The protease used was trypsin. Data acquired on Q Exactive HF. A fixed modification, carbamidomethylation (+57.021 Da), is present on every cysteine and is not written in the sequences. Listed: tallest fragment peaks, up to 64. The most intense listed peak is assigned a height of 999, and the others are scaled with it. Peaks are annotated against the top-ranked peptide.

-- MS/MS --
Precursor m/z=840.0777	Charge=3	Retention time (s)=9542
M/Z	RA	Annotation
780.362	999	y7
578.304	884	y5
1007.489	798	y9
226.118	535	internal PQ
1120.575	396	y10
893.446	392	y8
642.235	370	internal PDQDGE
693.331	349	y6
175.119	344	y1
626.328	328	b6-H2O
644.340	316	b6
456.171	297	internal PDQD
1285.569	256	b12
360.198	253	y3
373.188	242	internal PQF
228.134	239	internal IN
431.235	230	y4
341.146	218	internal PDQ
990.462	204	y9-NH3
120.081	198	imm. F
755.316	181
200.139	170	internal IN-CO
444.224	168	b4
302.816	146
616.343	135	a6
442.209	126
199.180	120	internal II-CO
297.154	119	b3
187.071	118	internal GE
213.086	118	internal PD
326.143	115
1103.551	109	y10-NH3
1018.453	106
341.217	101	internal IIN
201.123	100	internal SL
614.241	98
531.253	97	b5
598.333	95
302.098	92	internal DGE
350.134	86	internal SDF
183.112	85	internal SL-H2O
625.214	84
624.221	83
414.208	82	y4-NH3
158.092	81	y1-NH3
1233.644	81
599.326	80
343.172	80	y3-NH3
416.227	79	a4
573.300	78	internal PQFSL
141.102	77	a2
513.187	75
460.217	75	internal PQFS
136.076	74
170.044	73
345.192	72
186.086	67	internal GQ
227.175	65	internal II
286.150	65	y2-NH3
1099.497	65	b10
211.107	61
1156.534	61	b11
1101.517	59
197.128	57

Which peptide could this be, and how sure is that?
- APQFSLPDQDGEIINLSDFAGQR: 99%

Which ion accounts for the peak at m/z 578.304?
Assignment for m/z 578.304: y5, i.e. the last 5 residues (FAGQR), charge 1+.

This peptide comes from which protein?
thioredoxin-dependent peroxiredoxin (bcp, B4EY80, Proteus mirabilis), residues 10 to 32.

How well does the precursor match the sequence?
theoretical_mz=840.0785; error=-0.9 ppm.

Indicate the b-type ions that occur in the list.
b3, b4, b5, b6, b10, b11 and b12.